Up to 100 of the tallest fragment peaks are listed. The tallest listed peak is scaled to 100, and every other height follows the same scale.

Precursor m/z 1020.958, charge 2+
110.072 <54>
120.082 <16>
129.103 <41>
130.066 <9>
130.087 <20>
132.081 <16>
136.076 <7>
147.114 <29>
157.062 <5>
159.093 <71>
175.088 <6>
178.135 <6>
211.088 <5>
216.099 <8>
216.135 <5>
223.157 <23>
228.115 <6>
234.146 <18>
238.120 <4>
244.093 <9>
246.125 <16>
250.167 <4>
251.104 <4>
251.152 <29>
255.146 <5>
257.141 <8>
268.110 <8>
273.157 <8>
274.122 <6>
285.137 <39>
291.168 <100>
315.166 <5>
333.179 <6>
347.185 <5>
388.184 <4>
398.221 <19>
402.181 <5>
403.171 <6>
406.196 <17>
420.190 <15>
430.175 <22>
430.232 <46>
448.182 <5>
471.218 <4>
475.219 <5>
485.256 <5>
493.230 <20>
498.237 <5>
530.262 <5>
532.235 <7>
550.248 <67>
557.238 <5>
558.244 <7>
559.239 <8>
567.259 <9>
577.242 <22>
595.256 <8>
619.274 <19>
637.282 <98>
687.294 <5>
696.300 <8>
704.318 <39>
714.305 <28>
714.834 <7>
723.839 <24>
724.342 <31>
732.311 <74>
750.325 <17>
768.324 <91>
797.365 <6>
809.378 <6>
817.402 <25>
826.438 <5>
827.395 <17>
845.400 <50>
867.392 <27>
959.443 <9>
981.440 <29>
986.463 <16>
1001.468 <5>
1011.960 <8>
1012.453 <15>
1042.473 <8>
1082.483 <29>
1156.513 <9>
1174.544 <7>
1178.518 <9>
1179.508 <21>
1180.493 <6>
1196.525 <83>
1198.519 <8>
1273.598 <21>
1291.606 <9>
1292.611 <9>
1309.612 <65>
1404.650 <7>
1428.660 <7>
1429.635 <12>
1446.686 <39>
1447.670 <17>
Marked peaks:
147.114	y1
234.146	y2
291.168	y3
406.196	y4
493.230	y5
550.248	y6
637.282	y7
768.324	y8
867.392	y9
981.440	y10
1082.483	y11
1196.525	y12
1309.612	y13
1446.686	y14
723.839	y14^2
797.365	y15^2
448.182	b4
595.256	b5
732.311	b6
845.400	b7
959.443	b8
1174.544	b10
1273.598	b11
1404.650	b12
129.103	y1-18
130.087	y1-17
216.135	y2-18
273.157	y3-18
388.184	y4-18
475.219	y5-18
532.235	y6-18
619.274	y7-18
1178.518	y12-18
1179.508	y12-17
1291.606	y13-18
1428.660	y14-18
1429.635	y14-17
714.834	y14-18^2
157.062	b2-18
244.093	b3-18
430.175	b4-18
577.242	b5-18
714.305	b6-18
827.395	b7-18
1042.473	b9-18
1156.513	b10-18
420.190	a4
567.259	a5
704.318	a6
817.402	a7
1011.960	p-18^2
1012.453	p-17^2
216.099	int NT
223.157	int HL-28
246.125	int SW-28
251.152	int HL
257.141	int FH-28
274.122	int SW
285.137	int FH
315.166	int TNV
398.221	int FHL
471.218	int WFH
110.072	imm. H
120.082	imm. F
159.093	imm. W
724.342	y14^2 isotope
1292.611	y13-18 isotope
Potential peptides:
* SSSWFHLNTNVMSGSN(+0.98)GSK (99%)
Modifications: deamidation on N16
Monoisotopic mass: 2039.9007 Da
Intensity explained: 86%
Stretches of unproven order: S1-W4

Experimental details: The sample was sourced from Homo sapiens. The technique used to fragment the peptides was HCD.